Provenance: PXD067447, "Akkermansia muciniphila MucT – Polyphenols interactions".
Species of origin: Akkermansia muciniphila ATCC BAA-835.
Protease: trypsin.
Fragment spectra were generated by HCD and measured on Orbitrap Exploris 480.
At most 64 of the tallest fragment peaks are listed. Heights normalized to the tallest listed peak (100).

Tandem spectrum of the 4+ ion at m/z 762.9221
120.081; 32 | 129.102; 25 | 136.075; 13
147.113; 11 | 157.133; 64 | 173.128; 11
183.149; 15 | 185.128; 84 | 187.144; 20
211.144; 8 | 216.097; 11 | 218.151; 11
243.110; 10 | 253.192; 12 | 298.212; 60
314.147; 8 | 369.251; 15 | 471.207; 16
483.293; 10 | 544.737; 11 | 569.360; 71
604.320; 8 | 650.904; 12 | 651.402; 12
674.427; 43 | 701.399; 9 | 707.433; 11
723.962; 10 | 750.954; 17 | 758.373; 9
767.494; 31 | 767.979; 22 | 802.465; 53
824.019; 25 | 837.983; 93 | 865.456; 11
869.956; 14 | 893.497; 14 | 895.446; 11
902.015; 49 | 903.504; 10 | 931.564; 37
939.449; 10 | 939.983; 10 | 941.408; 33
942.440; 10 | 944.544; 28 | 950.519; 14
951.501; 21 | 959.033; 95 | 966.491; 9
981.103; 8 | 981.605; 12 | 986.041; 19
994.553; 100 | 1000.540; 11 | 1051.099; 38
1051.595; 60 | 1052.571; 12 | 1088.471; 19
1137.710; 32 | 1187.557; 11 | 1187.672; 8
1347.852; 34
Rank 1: GREPASNNDFVSQLSVPIPNKILNLAVR
Est. probability: 90%
Mods: none; Chemical formula: C134H222N40O41; Monoisotopic mass: 3047.6516 Da; Matched intensity: 24%; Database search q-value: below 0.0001; Protein's organism: Akkermansia muciniphila; Measured neutral mass: 3047.659 Da; Order taken from the database: G1-D9, S12-Q13, L14-S15, P17-I18, P19-R28
Explained peaks: y10^2+ = 569.36, y12^2+ = 674.43, y17^2+ = 931.56, y12 = 1347.85, b9 = 941.41, imm. F = 120.08, y10 = 1137.71, y15^2+ = 824.02, b10 = 1088.47, b9^2+ = 471.21, y18^2+ isotope = 981.61, b10^2+ = 544.74, y13^2+ = 723.96, y18^2+ = 981.10